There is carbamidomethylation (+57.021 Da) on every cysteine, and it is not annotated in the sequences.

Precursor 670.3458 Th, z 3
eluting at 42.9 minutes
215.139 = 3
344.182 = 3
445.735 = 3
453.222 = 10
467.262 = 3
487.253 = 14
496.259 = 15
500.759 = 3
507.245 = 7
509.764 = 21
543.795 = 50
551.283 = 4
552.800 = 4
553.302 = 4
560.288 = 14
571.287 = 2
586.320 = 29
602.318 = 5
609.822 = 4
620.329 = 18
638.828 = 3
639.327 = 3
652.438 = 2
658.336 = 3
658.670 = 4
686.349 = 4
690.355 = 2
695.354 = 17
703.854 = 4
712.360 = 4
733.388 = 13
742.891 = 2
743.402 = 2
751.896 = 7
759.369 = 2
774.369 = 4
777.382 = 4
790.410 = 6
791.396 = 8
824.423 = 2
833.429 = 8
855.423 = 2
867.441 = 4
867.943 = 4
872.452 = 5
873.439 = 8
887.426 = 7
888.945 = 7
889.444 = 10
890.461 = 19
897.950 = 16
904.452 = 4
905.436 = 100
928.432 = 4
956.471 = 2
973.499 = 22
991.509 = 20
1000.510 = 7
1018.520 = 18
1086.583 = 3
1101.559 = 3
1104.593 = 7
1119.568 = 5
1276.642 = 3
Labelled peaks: y5 = 586.320; y6 = 733.388; y7 = 790.410; y8 = 905.436; y8++ = 453.222; y9 = 1018.520; y9++ = 509.764; y10 = 1119.568; y10++ = 560.288; y11++ = 609.822; y13++ = 695.354; y14++ = 751.896; y15++ = 833.429; y16++ = 897.950; b2 = 215.139; b3 = 344.182; b4 = 507.245; b5 = 620.329; b7 = 791.396; b8 = 890.461; b9 = 991.509; b10 = 1104.593; b12 = 1276.642; y8-H2O = 887.426; y9-H2O = 1000.510; y9-H2O++ = 500.759; y10-H2O = 1101.559; y10-H2O++ = 551.283; y12-NH3++ = 658.336; y13-H2O++ = 686.349; y14-H2O++ = 742.891; y15-H2O++ = 824.423; y16-H2O++ = 888.945; y16-NH3++ = 889.444; b5-H2O = 602.318; b7-NH3 = 774.369; b8-H2O = 872.452; b8-NH3 = 873.439; b9-H2O = 973.499; b10-H2O = 1086.583
Sequences that fit:
  TLEYIGNVTIN(deam)GFPNVEK [99%]
Mods: deamidation on N11; Cleavages seen: 11 of 17; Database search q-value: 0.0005; Protein: Pyruvate carboxylase (pycA, A0A0H3JRU9); Species: Staphylococcus aureus; Observed mass: 2008.016 Da

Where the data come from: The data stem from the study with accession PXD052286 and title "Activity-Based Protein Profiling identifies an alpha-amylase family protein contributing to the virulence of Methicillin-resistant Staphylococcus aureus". Material from Staphylococcus aureus was analysed. Recorded for this sample: strain: USA300 JE2; material: cells; medium: tryptic soy agar with 100 mM MgCl2; time: 24 h growth; extract: streptavidin enrichment of probe-labelled proteins. Proteolytic enzyme: trypsin. The instrument in this experiment was LTQ Orbitrap; ions were fragmented by CID.